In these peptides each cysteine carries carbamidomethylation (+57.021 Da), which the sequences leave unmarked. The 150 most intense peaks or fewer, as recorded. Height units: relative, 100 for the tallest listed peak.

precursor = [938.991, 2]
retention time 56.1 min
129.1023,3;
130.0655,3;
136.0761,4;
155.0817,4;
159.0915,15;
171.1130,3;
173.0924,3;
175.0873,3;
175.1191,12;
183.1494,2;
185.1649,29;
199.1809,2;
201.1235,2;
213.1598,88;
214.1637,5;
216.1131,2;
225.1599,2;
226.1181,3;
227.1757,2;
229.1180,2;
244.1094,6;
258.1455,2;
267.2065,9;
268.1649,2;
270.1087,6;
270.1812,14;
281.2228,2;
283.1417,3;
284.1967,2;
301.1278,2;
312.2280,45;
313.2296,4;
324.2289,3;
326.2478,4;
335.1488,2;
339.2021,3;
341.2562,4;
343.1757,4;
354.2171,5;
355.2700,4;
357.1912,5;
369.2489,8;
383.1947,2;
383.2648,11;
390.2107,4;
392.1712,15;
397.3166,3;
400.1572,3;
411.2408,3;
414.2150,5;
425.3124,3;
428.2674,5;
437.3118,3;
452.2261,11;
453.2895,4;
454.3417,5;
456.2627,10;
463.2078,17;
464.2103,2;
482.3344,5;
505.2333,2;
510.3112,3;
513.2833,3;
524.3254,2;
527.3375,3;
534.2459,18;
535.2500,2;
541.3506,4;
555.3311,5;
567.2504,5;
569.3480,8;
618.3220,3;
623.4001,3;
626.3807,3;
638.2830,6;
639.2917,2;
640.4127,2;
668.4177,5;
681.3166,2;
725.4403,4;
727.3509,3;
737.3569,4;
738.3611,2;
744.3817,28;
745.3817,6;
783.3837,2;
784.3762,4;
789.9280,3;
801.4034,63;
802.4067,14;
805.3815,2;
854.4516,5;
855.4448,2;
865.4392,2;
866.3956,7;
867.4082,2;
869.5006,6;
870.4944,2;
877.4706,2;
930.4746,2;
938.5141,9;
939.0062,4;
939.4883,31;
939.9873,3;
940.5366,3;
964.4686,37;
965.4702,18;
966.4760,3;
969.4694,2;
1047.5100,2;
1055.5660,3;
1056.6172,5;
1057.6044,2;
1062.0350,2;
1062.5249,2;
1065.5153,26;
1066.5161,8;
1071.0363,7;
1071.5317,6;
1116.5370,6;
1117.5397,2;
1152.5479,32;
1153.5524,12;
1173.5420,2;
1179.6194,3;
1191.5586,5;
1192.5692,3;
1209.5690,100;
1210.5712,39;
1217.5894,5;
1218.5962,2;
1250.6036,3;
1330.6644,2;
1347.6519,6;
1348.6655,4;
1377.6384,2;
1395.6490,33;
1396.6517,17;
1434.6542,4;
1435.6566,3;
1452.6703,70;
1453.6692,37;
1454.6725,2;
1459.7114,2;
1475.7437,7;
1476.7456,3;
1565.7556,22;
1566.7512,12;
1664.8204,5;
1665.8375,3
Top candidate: VLVLGWGSTYGPIAAGCR (prob. 99%)
Modifications: only the fixed ones
Share of listed intensity explained: 74%
Bonds covered: 15 of 17
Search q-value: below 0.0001
From protein: Oxidoreductase,alpha subunit (FRAAL1051, Q0RRU9)
Protein positions: 557-574
Organism: Frankia alni
Observed mass: 1875.967 Da
Order not shown by the fragments: V1-L2, P12-I13
Assignments: 1209.5690 is y12 | 213.1598 is b2 | 1452.6703 is y14 | 801.4034 is y8 | 312.2280 is b3 | 1210.5712 is y12 13C | 964.4686 is y9 | 1453.6692 is y14 13C | 1395.6490 is y13 | 1152.5479 is y11 | 185.1649 is a2 | 744.3817 is y7 | 1065.5153 is y10 | 1565.7556 is y15 | 965.4702 is y9 13C | 534.2459 is y5 | 1396.6517 is y13 13C | 463.2078 is y4 | 392.1712 is y3 | 159.0915 is Imm-W | 270.1812 is int(VLG) | 802.4067 is y8 13C | 1566.7512 is y15 13C | 1153.5524 is y11 13C | 175.1191 is y1 | 383.2648 is int(LVLG) | 456.2627 is int(VLGW) | 1066.5161 is y10 13C | 244.1094 is int(GW) | 745.3817 is y7 13C | 482.3344 is b5 | 357.1912 is int(LGW) | 1664.8204 is y16 | 414.2150 is int(LGWG) | 668.4177 is b6 | 214.1637 is b2 13C | 454.3417 is a5 | 1191.5586 is y12-18 | 1434.6542 is y14-18 | 313.2296 is b3 13C | 725.4403 is b7 | 784.3762 is y8-17 | 155.0817 is int(GP) | 136.0761 is Imm-Y | 1435.6566 is y14-18 13C | 966.4760 is y9 13C2 | 1192.5692 is y12-18 13C | 397.3166 is a4 | 425.3124 is b4 | 1665.8375 is y16 13C | 727.3509 is y7-17 | 171.1130 is int(LG) | 339.2021 is int(GPIA) | 335.1488 is y2 | 783.3837 is y15(2+) | 535.2500 is y5 13C | 301.1278 is int(GWG) | 1454.6725 is y14 13C2 | 268.1649 is int(GPI) | 216.1131 is int(GW-28) | 464.2103 is y4 13C | 1377.6384 is y13-18 | 930.4746 is precursor-17(2+) | 1047.5100 is y10-18

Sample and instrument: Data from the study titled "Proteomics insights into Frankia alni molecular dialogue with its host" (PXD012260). Source organism: Frankia alni ACN14a. The digestion used trypsin. Recorded on Q Exactive.